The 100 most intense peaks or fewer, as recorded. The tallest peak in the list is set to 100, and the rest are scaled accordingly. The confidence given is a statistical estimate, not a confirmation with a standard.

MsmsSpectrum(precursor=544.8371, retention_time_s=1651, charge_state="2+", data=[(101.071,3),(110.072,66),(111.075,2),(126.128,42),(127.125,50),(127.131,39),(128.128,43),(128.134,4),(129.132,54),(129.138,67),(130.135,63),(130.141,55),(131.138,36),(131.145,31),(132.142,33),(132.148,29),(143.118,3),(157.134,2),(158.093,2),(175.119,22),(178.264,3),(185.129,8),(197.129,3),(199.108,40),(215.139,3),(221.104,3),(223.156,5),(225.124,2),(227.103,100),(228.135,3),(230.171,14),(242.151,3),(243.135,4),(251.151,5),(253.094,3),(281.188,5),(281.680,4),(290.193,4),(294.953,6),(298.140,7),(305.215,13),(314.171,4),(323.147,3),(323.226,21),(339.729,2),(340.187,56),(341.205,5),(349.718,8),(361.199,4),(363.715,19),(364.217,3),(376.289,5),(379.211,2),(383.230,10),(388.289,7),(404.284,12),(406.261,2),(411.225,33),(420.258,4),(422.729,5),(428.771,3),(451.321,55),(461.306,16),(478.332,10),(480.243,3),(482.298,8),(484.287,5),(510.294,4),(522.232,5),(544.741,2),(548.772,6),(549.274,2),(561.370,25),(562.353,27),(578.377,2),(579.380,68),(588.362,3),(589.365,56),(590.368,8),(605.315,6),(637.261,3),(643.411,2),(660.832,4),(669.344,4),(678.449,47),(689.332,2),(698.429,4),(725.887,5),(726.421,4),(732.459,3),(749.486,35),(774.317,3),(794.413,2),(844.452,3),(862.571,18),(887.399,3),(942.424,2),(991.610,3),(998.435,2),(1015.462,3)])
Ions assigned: 101.071 -> imm Q; 126.128 -> tag reporter; 127.125 -> tag reporter; 127.131 -> tag reporter; 128.128 -> tag reporter; 128.134 -> tag reporter; 129.132 -> tag reporter; 129.138 -> tag reporter; 130.135 -> tag reporter; 130.141 -> tag reporter; 131.138 -> tag reporter; 131.145 -> tag reporter; 132.142 -> tag reporter; 132.148 -> tag reporter; 157.134 -> int LA-28; 185.129 -> int LA; 199.108 -> a(2); 215.139 -> int EL-28; 225.124 -> int EL-18; 227.103 -> b(2); 228.135 -> int VQ; 243.135 -> int EL; 305.215 -> whole tag; 314.171 -> int ELA; 340.187 -> b(3); 383.230 -> a(4); 411.225 -> b(4); 451.321 -> y(1); 482.298 -> a(5); 510.294 -> b(5); 561.370 -> y(2)-18; 562.353 -> y(2)-17; 579.380 -> y(2); 678.449 -> y(3); 732.459 -> y(4)-17; 749.486 -> y(4); 862.571 -> y(5); 991.610 -> y(6)
Rank 1: PELAVQK[TMTpro]
Certainty: 0.99
PTMs: a TMTpro tag on K7 | Formula: C43[13C]7H86N10[15N]2O14 | Monoisotopic mass: 1087.6562 Da | Mass error: +3.2 ppm | Share of listed intensity explained: 72% | Cleavages seen: 6 of 6 | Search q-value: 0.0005 | Protein: 26S proteasome non-ATPase regulatory subunit 7 (Psmd7, P26516) | Position in protein: 2-8 | Neutral mass: 1087.660 Da

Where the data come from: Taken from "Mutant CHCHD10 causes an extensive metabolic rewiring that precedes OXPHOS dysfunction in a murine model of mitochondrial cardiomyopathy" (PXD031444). Sample organism: Mus musculus. Recorded for this sample: material: heart. The protease here was trypsin. Fragmentation by HCD; spectra measured on Orbitrap Fusion Lumos.